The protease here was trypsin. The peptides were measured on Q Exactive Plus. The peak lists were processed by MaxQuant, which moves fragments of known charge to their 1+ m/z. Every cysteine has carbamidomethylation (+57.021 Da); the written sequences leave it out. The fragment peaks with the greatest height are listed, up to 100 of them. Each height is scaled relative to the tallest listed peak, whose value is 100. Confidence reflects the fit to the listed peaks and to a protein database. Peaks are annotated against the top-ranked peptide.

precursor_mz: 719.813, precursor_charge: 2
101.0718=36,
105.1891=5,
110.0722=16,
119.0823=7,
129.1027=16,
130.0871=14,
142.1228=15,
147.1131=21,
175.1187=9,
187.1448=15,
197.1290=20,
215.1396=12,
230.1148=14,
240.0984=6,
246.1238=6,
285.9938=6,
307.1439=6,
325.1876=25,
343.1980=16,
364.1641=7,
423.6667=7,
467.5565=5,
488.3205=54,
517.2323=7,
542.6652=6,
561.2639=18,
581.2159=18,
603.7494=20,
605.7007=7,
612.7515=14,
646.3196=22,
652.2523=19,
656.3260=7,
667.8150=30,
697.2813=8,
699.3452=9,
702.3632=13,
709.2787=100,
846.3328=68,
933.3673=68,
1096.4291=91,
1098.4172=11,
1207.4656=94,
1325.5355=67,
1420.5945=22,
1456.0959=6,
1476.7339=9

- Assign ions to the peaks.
  imm Q (101.0718), imm H (110.0722), y1-H2O (129.1027), y1-NH3 (130.0871), y1 (147.1131), a2 (187.1448), b2-H2O (197.1290), b2 (215.1396), int TQ (230.1148), y2 (307.1439), b3-H2O (325.1876), b3 (343.1980), y3 (364.1641), y8++ (423.6667), y5 (581.2159), y11-H2O++ (603.7494), y11++ (612.7515), y6 (652.2523), y7 (709.2787), y8 (846.3328), y9 (933.3673), y10 (1096.4291), y11-NH3 (1207.4656), y12 (1325.5355)

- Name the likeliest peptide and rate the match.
  LTQYSHGAGCGCK
Confidence in the match: 0.99
Alternative assignments: none

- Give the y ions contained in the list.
  y1, y2, y3, y5, y6, y7, y8, y9, y10, y11 and y12.